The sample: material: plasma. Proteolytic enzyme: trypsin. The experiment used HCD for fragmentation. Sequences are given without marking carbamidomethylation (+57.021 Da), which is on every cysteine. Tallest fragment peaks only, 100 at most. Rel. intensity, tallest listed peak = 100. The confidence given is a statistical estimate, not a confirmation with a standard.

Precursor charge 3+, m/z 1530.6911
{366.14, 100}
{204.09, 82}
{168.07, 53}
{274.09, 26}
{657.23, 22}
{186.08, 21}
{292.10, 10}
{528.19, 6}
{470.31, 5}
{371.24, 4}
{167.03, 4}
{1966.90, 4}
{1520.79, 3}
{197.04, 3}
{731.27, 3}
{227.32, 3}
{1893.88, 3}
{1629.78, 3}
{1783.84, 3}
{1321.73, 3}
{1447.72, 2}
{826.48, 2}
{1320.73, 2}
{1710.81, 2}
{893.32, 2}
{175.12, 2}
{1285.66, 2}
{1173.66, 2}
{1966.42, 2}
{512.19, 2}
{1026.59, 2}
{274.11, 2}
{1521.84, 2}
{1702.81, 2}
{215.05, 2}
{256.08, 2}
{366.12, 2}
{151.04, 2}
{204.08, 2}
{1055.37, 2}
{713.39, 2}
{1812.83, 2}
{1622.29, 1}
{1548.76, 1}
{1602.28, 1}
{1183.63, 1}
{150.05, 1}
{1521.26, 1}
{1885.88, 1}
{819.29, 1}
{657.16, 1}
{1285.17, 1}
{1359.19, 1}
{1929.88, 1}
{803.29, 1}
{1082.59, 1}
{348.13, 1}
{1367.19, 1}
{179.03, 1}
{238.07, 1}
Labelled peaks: ox HexHexNAc 366.14, ox HexNAc 204.09, ox HexNAc-2H2O 168.07, ox NeuAc-H2O 274.09, ox HexHexNAcNeuAc 657.23, ox HexNAc-H2O 186.08, ox NeuAc 292.10, ox Hex2HexNAc 528.19, y(4) 470.31, y(3) 371.24, y(11) M+1 1321.73, y(7) 826.48, y(11) 1320.73, y(1) 175.12, Y2++ M+1 1285.66, y(10) 1173.66, ox HexHexNAcFuc 512.19, y(9) 1026.59, y(6) 713.39, Y1++ 1183.63, Y2++ 1285.17
Potential peptides:
1) VSN(+2424.87)QTLSLFFTVLQDVPVR at M+2 (90%)
Molecular formula: C192H311N31O96
Calculated monoisotopic mass: 4587.0407 Da
Matched intensity: 82%
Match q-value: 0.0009
Observed mass: 4589.051 Da (M+2 peak)
Order not fixed by the main ion series: V1-L8, T11-V12, Q14-D15, P17-V18